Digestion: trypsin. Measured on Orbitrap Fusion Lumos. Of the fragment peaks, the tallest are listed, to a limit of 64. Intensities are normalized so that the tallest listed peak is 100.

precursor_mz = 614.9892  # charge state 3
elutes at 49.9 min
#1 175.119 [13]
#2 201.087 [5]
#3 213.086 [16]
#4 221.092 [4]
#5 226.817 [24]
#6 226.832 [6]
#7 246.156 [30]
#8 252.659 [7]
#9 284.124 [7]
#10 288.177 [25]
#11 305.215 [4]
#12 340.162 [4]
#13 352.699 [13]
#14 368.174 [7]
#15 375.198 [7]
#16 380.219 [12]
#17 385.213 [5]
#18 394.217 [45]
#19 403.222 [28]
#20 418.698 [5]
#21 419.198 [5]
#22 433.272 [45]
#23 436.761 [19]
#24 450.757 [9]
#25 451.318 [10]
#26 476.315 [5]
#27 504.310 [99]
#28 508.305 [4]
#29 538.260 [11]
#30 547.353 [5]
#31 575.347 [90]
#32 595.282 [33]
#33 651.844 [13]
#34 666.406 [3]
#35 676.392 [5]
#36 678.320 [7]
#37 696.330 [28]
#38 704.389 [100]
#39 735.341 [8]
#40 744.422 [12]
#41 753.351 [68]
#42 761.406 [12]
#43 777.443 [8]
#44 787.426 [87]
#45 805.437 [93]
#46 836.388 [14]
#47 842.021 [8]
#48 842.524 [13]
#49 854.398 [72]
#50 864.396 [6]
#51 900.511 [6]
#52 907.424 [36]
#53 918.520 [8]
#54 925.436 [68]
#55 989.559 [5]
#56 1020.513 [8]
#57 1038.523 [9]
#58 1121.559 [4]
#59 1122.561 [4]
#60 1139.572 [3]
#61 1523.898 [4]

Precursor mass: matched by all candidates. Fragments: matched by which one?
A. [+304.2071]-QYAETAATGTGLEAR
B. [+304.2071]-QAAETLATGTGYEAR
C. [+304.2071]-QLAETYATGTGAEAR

Option B.

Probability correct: 99%
Explained peaks:
ion	m/z
b4	704.389
b2	504.310
b5	805.437
b3	575.347
b5-H2O	787.426
y8	854.398
y9	925.436
y7	753.351
b1	433.272
y9-H2O	907.424
y5	595.282
y2	246.156
y6	696.330
y8-H2O	836.388
y1	175.119
y4	538.260
y10	1038.523
a5	777.443
b6	918.520
y7-H2O	735.341
y10-H2O	1020.513
y6-H2O	678.320
y3	375.198
y7-H2O^2	368.174
b6-H2O	900.511
a4	676.392
a2	476.315
a3	547.353
y8-H2O^2 M+1	419.198
y8-H2O^2	418.698
internal AE	201.087
b7	989.559
y11-H2O M+1	1122.561
internal GY	221.092
cleaved tag	305.215
y11-H2O	1121.559
y11	1139.572